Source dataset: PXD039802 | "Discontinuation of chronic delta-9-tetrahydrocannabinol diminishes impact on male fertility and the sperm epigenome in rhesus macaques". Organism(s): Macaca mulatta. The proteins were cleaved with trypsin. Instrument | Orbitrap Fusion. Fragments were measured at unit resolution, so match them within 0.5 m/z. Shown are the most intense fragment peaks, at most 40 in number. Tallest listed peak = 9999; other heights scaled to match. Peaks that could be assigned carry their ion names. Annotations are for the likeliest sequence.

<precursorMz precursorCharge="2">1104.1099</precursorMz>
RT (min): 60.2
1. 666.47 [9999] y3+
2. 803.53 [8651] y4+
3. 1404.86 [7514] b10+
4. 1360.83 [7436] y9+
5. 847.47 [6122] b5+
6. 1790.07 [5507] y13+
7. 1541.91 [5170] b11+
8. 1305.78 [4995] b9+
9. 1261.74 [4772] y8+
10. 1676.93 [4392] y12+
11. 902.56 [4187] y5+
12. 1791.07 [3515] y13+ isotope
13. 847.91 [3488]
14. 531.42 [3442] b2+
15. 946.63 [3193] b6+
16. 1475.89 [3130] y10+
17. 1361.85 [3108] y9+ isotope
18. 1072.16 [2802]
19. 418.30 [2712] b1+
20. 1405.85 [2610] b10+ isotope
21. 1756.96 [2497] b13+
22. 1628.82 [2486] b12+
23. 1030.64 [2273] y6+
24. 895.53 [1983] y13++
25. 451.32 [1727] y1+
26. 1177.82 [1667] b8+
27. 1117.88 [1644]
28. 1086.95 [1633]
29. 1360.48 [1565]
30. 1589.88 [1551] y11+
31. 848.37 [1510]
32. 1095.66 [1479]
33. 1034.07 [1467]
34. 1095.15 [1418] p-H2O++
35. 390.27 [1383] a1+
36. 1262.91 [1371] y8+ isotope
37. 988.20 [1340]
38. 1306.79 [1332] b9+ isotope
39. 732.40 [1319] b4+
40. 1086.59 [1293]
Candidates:
1. (+304.21)-IISNDVC(+57.02)AQVHSQK(+304.21) (0.99)
Chemical formula: C82[13C]14H161N23[15N]4O29S; Calculated monoisotopic mass: 2206.2025 Da; Explained intensity: 86%; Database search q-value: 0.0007; Neutral mass: 2206.205 Da; Peptide ends: one end was not made by the enzyme